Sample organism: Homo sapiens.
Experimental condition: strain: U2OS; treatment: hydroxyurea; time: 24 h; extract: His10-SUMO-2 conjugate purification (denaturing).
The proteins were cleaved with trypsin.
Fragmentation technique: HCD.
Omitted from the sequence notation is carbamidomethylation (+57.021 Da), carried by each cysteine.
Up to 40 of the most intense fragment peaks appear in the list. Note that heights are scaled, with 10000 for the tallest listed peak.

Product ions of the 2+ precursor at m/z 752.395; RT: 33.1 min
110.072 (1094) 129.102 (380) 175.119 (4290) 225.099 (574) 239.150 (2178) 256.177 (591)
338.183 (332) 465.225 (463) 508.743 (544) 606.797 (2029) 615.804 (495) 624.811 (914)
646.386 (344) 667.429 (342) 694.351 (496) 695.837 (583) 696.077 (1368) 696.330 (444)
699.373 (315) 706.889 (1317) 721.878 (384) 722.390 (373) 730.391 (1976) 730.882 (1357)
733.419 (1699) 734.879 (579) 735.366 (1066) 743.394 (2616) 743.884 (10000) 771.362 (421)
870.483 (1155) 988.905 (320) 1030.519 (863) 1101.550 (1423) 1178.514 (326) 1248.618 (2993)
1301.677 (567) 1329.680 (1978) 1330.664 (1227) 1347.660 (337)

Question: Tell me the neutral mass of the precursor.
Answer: Mass (neutral) 1502.775 Da, computed as (m/z − 1.00728) × 2.

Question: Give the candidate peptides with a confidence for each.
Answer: VRFACHSASLTVR
Match confidence: 99%
Runners-up: none close

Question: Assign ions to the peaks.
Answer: 110.072 = immonium H, 175.119 = y1, 225.099 = int. HS, 239.150 = b2-NH3, 256.177 = b2, 465.225 = b8^2, 508.743 = b9^2, 606.797 = b11-H2O^2, 615.804 = b11^2, 624.811 = y11^2, 646.386 = y6, 694.351 = y12-NH3^2, 733.419 = y7, 743.394 = precursor-H2O^2, 743.884 = precursor-NH3^2, 771.362 = b6, 870.483 = y8, 1030.519 = y9, 1101.550 = y10, 1248.618 = y11, 1301.677 = a12, 1329.680 = b12

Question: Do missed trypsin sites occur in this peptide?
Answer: 1; cleavage was missed after R2.